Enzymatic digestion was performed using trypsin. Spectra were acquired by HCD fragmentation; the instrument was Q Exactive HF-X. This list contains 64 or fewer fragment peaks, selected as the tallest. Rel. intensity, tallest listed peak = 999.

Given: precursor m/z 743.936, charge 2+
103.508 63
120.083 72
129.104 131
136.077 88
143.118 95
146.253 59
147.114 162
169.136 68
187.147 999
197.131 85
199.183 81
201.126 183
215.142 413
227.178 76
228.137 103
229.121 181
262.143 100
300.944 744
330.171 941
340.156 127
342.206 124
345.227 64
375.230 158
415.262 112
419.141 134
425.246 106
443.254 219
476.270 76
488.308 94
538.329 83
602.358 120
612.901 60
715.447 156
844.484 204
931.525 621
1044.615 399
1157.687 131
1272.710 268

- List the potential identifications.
  1. TLDLLSELNILDK 0.99

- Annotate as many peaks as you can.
    187.147 a2
  330.171 b3
  931.525 y8
  215.142 b2
  1044.615 y9
  1272.710 y11
  443.254 b4
  844.484 y7
  201.126 LS internal
  229.121 LD internal
  147.114 y1
  375.230 y3
  715.447 y6
  1157.687 y10
  129.104 y1-H2O
  342.206 LDL internal
  602.358 y5
  415.262 a4
  425.246 b4-H2O
  228.137 LN internal
  262.143 y2
  488.308 y4
  197.131 b2-H2O
  538.329 b5-H2O
  199.183 LL-CO internal
  227.178 LL internal

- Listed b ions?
  b2, b3 and b4.

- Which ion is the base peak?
  The m/z 187.147 peak is a2, meaning the first 2 residues (TL), charge 1+, minus CO.

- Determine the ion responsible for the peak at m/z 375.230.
  The m/z 375.230 peak is y3, meaning the last 3 residues (LDK), charge 1+.